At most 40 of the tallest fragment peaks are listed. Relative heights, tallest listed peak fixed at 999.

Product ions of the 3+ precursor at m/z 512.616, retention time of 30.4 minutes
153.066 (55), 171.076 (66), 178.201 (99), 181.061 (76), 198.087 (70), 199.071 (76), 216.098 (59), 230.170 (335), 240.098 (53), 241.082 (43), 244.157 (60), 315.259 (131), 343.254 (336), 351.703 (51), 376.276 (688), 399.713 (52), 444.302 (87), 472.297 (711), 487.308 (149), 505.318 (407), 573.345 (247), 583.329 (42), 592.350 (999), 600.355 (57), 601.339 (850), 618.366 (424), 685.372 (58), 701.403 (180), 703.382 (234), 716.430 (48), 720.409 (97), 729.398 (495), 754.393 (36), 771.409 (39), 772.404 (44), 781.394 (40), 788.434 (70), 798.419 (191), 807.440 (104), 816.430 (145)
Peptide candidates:
1. [TMT6plex]-IEEQSQSEK[TMT6plex] (99%)
PTMs: a TMT 6/10/11-plex tag on the N-terminus and a TMT 6/10/11-plex tag on K9 | Intensity explained: 84% | Bonds covered: 8 of 8 | Protein: Ceramide transfer protein (Cert1, Q9EQG9) | Protein's organism: Mus musculus
Annotated peaks:
y3: 592.35
b3: 601.34
b2: 472.30
y1: 376.28
b4: 729.40
y2: 505.32
b1: 343.25
intact tag: 230.17
a3: 573.35
y4-NH3: 703.38
b5-H2O: 798.42
a4: 701.40
y2-H2O: 487.31
b5: 816.43
a1: 315.26
y5: 807.44
y4: 720.41
a2: 444.30
int. QS-H2O: 198.09
a5: 788.43
y2-H2O^2+: 244.16
int. QS: 216.10
y4-H2O^2+: 351.70
b3-H2O: 583.33

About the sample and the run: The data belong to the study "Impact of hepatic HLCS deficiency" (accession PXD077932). The sample originates from Mus musculus. The sample: run type: fraction series; material: liver; genotype: Hlcs floxed; time: 24 h fasted; tmt mix: eGFP-injected control and iCre-injected Hlcs liver knockout; fraction: 22. The peptides result from digestion with trypsin. Peptides were fragmented with HCD and the spectra were recorded on Orbitrap Fusion Lumos.